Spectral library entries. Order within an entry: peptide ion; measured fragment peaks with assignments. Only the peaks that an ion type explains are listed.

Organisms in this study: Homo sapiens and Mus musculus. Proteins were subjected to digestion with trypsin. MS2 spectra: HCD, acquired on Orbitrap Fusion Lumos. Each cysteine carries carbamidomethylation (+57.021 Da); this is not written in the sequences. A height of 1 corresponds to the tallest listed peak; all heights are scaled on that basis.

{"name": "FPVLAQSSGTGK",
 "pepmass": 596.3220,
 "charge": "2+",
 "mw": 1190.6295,
 "mz": [147.113, 169.134, 197.129, 204.134, 217.134, 245.129, 310.213, 344.197, 362.204, 381.250, 429.286, 449.236, 457.281, 513.783, 522.788, 528.319, 536.268, 587.318, 646.317, 647.300, 664.326, 717.354, 735.363, 830.438, 848.447, 947.514, 1044.564],
 "intensity": [0.08, 0.17, 0.17, 0.06, 0.26, 0.33, 0.15, 0.26, 0.05, 0.07, 0.09, 0.06, 0.10, 0.03, 0.73, 0.04, 0.18, 0.05, 0.03, 0.08, 0.23, 0.04, 0.73, 0.05, 1.00, 0.65, 0.20],
 "assignment": ["y(1)", "PV-CO internal", "PV internal", "y(2)", "a(2)", "b(2)", "PVL internal", "b(3)", "y(4)", "PVLA internal", "a(4)", "y(5)", "b(4)", "y(11)-H2O 2+", "y(11) 2+", "b(5)", "y(6)", "parent-H2O 2+", "y(7)-H2O", "y(7)-NH3", "y(7)", "y(8)-H2O", "y(8)", "b(8)", "y(9)", "y(10)", "y(11)"]}
Estimated confidence: 99%

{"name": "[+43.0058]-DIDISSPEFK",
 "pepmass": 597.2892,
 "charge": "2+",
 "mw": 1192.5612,
 "mz": [147.113, 159.040, 173.129, 183.113, 201.123, 227.103, 229.118, 244.129, 272.124, 294.181, 374.171, 387.151, 401.167, 500.235, 520.277, 607.309, 676.330, 694.340, 807.424, 904.440, 922.451, 1035.533],
 "intensity": [0.10, 0.08, 0.03, 0.04, 0.31, 0.09, 0.32, 0.04, 0.17, 0.24, 0.06, 0.41, 0.04, 0.04, 0.41, 0.25, 0.05, 1.00, 0.42, 0.06, 0.82, 0.07],
 "assignment": ["y(1)", "b(1)", "IS-CO internal", "IS-H2O internal", "IS internal", "PE internal", "ID internal", "a(2)", "b(2)", "y(2)", "PEF internal", "b(3)", "SSPE internal", "b(4)", "y(4)", "y(5)", "y(6)-H2O", "y(6)", "y(7)", "y(8)-H2O", "y(8)", "y(9)"]}
Estimated confidence: 90%

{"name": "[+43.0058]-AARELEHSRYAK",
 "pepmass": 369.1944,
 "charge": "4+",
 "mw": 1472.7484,
 "mz": [147.113, 254.474, 312.677, 357.189, 372.201, 430.231, 436.723, 445.728, 453.910, 454.205, 470.273, 471.232, 557.790, 606.339, 624.347, 696.332, 761.406],
 "intensity": [0.15, 0.13, 0.16, 0.14, 0.21, 0.12, 0.19, 0.12, 1.00, 0.14, 0.15, 0.16, 0.11, 0.12, 0.63, 0.12, 0.15],
 "assignment": ["y(1)", "y(6) 3+", "y(5) 2+", "ARE internal", "y(6)-H2O 2+", "y(10) 3+", "y(7)-H2O 2+", "y(7) 2+", "y(11) 3+", "b(4)-NH3", "AREL internal", "b(4)", "y(9)-H2O 2+", "y(5)-H2O", "y(5)", "b(6)-NH3", "y(6)"]}
Estimated confidence: 85%